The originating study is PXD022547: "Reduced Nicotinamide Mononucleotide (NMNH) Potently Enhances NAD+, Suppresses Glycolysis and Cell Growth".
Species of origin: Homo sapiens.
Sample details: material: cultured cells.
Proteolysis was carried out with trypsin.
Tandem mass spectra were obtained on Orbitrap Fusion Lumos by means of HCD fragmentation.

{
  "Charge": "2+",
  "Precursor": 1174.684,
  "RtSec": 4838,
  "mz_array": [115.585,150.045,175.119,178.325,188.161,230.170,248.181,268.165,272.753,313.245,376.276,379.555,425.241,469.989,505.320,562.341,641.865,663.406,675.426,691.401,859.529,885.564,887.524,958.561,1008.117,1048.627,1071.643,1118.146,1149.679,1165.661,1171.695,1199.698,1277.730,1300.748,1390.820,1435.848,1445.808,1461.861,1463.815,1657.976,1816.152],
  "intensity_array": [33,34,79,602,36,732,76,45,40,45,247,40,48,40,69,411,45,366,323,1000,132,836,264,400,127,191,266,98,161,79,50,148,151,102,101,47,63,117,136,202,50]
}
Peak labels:
691.401	b4
885.564	y6
230.170	intact tag
562.341	y3
958.561	b7
663.406	a4
675.426	y4
1071.643	b8
887.524	b6
376.276	y1
1657.976	y13
1048.627	y7
1149.679	y8
1277.730	y9
1199.698	b9
1463.815	b11
859.529	a6
1008.117	y14(2+)
1461.861	y11
1300.748	b10
1390.820	y10
505.320	y2
1445.808	b11-18
268.165	internal PVA
Candidate: [Acetyl]-AGYK[TMT6plex]PVAIQTYPILGEK[TMT6plex]
Reliability: 99%
Not ruled out: none
Mods: acetylation on the N-terminus, a TMT 6/10/11-plex tag on K4 and a TMT 6/10/11-plex tag on K17
Elemental formula: C105[13C]8H180N22[15N]2O29
Theoretical neutral mass: 2347.3557 Da
Matched intensity: 82%
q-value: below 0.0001
Source protein: U3 small nucleolar RNA-associated protein 15 homolog (UTP15, Q8TED0)
Location: 2-18
Taxon: Homo sapiens
Observed mass: 2347.353 Da